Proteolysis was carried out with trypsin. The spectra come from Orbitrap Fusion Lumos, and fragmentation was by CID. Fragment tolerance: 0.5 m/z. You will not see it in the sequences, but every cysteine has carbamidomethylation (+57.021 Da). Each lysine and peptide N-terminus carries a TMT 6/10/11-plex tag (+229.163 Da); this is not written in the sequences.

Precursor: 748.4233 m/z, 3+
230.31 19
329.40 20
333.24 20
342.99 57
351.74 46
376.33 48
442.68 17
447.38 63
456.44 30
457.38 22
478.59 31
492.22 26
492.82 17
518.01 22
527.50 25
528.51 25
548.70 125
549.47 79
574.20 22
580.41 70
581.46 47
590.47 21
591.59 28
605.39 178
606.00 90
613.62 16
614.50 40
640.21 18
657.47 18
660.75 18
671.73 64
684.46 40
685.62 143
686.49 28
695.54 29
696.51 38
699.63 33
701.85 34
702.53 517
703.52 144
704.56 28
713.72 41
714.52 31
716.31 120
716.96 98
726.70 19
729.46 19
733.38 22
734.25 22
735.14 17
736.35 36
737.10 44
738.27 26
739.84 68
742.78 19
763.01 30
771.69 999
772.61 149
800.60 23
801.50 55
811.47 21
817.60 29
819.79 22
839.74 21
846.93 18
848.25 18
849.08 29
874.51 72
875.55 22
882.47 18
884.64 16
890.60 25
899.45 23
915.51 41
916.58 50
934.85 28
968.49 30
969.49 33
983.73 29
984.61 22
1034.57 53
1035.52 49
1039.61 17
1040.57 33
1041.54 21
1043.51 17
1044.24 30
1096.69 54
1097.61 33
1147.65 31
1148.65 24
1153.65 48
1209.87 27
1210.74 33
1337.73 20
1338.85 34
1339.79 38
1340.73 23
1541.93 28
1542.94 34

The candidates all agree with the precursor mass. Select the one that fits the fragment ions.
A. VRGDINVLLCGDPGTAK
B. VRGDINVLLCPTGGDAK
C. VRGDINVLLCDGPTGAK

VRGDINVLLCGDPGTAK, listed as A.

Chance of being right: 99%
Fragment ions: 351.74 y5++, 376.33 y1, 447.38 y2, 548.70 b8++, 605.39 y4, 657.47 b4, 684.46 y5-H2O, 685.62 b10++, 702.53 y5, 703.52 y5 M+1, 771.69 b12++, 817.60 y6, 874.51 y7, 875.55 y7 M+1, 983.73 b7, 984.61 b7 M+1, 1034.57 y8, 1096.69 b8, 1097.61 b8 M+1, 1147.65 y9, 1148.65 y9 M+1, 1209.87 b9, 1541.93 b12, 1542.94 b12 M+1